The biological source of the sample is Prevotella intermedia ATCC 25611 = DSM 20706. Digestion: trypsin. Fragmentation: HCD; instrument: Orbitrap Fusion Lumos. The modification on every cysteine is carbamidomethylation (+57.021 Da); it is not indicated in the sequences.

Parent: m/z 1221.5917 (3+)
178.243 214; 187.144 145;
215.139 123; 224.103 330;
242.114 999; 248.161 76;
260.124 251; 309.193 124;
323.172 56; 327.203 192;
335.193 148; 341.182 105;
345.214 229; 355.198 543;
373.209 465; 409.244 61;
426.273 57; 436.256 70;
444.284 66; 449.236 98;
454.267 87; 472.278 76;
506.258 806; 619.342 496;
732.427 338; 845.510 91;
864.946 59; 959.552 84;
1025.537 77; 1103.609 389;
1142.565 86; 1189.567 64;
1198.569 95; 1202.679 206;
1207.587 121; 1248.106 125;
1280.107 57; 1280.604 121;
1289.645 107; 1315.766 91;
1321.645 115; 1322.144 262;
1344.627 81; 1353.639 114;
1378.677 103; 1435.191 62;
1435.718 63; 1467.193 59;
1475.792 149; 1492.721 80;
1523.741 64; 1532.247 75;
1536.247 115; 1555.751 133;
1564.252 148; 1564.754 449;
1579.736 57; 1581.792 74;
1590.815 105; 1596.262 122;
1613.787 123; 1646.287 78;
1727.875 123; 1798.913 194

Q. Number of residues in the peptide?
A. Residues: 34.

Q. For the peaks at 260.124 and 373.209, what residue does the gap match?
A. The distance between the peaks is 113.085, which fits the residue mass of leucine or isoleucine (L/I), 113.084.

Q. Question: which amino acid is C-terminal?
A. K, lysine.

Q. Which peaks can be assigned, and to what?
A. 248.161 -> y_2 +TK | 335.193 -> y_3 +S | 449.236 -> y_4 +N | 506.258 -> y_5 +G | 619.342 -> y_6 +I | 732.427 -> y_7 +I | 845.510 -> y_8 +I | 959.552 -> y_9 +N | 1103.609 -> y_11 +GS | 1202.679 -> y_12 +V | 1315.766 -> y_13 +I | 1475.792 -> y_14 +C | 1590.815 -> y_15 +D | 1727.875 -> y_16 +H | 1798.913 -> y_17 +A | 1280.107 -> y_23^2+ | 1353.639 -> y_24^2+ +F | 1467.193 -> y_26^2+ +NL | 1596.262 -> y_29^2+ +GSN | 260.124 -> b_3 +GTT | 373.209 -> b_4 +I | 472.278 -> b_5 +V | 1248.106 -> y_23-CH4SO^2+ | 1321.645 -> y_24-CH4SO^2+ | 1344.627 -> y_24-H2O^2+ | 1564.252 -> y_29-CH4SO^2+ | 242.114 -> b_3-H2O | 355.198 -> b_4-H2O | 454.267 -> b_5-H2O | 345.214 -> a_4 | 444.284 -> a_5 | 187.144 -> internal-TI-CO | 215.139 -> internal-TI | 1280.604 -> y_23^2+ 13C | 1322.144 -> y_24-CH4SO^2+ 13C | 1564.754 -> y_29-CH4SO^2+ 13C

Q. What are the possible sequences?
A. GTTIVGSNNLFM(+15.99)ESM(+15.99)HIAHDCIVGSNIIIGNSTK (99%)

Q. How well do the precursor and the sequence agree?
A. Against the calculated m/z of 1221.5919, the error is -0.2 ppm.

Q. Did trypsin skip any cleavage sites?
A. The peptide contains none.

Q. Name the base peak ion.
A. The peak at m/z 242.114 belongs to b_3-H2O, i.e. the first 3 residues (GTT), charge 1+ after loss of water.